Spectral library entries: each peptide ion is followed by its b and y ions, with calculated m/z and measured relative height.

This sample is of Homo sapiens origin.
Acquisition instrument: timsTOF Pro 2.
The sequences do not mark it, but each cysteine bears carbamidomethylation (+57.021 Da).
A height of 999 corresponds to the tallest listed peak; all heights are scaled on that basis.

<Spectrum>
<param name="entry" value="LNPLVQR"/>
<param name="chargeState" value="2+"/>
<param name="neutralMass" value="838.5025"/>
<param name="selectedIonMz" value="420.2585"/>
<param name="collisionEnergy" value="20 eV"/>
<mz>228.134 303.178 325.187 537.340 612.383 665.398 726.426</mz>
<i>101 92 88 71 999 89 77</i>
<ann>"b2" "y2" "b3" "b5" "y5" "b6" "y6"</ann>
</Spectrum>

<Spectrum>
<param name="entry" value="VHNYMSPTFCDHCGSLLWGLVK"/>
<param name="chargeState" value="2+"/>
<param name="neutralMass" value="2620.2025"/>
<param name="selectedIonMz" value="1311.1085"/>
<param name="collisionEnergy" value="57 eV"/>
<mz>351.178 602.366 715.450 915.566 1132.618</mz>
<i>912 634 634 704 999</i>
<ann>"b3" "y5" "y6" "y8" "y10"</ann>
</Spectrum>

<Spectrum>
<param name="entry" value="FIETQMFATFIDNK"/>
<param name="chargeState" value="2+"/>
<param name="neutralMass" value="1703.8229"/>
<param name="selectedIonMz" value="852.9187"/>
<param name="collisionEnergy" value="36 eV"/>
<mz>261.156 261.160 390.202 491.250 619.309 750.349 808.420 955.488 968.455 1214.587 1216.571 1315.635 1444.678 1444.682 1558.725</mz>
<i>415 308 999 909 260 308 44 260 264 176 542 227 310 130 188</i>
<ann>"y2" "b2" "b3" "b4" "b5" "b6" "y7" "y8" "b8" "y10" "b10" "y11" "y12" "b12" "b13"</ann>
</Spectrum>

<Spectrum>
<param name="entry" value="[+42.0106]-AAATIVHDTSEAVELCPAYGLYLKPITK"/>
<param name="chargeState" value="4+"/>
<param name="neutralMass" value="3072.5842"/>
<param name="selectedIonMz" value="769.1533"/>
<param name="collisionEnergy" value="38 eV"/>
<mz>248.160 357.177 361.245 458.297 470.261 505.251 569.329 569.772 586.392 598.358 605.291 633.876 682.403 699.476 706.388 762.418 818.960 821.415 862.540 904.430 933.016 975.624 1032.645 1138.537 1195.708 1209.575 1266.746 1308.643 1363.798</mz>
<i>621 356 417 691 404 543 221 426 360 573 417 678 721 204 525 956 999 460 821 252 400 252 421 556 348 243 96 165 339</i>
<ann>"y2" "b4" "y3" "y4" "b5" "b10(2+)" "b6" "b11(2+)" "y5" "y10(2+)" "b12(2+)" "y11(2+)" "y12(2+)" "y6" "b7" "y13(2+)" "y14(2+)" "b8" "y7" "b17(2+)" "y16(2+)" "y8" "y9" "b11" "y10" "b12" "y11" "b13" "y12"</ann>
</Spectrum>